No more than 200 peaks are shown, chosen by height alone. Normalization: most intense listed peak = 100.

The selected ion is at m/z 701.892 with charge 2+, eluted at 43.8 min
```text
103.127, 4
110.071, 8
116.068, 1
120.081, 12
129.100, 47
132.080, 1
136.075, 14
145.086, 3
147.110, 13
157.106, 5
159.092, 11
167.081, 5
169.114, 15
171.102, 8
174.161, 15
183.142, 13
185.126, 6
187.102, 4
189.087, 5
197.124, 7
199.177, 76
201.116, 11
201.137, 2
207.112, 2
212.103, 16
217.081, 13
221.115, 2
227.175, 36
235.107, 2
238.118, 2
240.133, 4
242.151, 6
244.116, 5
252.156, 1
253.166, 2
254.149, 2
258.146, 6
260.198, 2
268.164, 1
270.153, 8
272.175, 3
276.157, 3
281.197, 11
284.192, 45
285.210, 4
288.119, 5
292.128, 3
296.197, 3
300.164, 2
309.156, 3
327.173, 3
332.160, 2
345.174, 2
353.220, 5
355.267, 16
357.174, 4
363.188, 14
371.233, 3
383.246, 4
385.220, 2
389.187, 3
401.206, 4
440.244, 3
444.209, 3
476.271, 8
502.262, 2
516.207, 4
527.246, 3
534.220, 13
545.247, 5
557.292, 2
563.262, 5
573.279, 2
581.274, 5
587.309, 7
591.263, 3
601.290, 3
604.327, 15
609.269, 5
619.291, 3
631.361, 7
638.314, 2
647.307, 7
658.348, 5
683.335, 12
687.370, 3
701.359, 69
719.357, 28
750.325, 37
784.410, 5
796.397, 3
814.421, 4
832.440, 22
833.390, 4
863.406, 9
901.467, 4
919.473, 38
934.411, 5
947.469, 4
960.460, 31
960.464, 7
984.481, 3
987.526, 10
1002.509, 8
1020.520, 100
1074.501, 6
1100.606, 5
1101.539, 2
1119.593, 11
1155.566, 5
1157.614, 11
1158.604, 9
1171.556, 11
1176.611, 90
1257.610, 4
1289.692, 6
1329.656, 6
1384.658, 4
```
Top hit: LLGVTSIDQLSEK (confidence 0.99)
Modified residues: none
Formula: C61H107N15O22
Backbone bonds with an ion: 11 of 12
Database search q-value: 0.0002
Measured neutral mass: 1401.769 Da
Fragment ions: 189.087: internal TS, 217.081: internal SE, 227.175: b2, 242.151: internal QL, 258.146: y2-H2O, 276.157: y2, 345.174: y3-H2O, 357.174: internal IDQ, 363.188: y3, 444.209: internal SIDQ, 476.271: y4, 587.309: y5-NH3, 604.327: y5, 719.357: y6, 832.440: y7, 901.467: y8-H2O, 919.473: y8, 1002.509: y9-H2O, 1020.520: y9, 1119.593: y10, 1176.611: y11, 1289.692: y12

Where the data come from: Digestion protease: trypsin.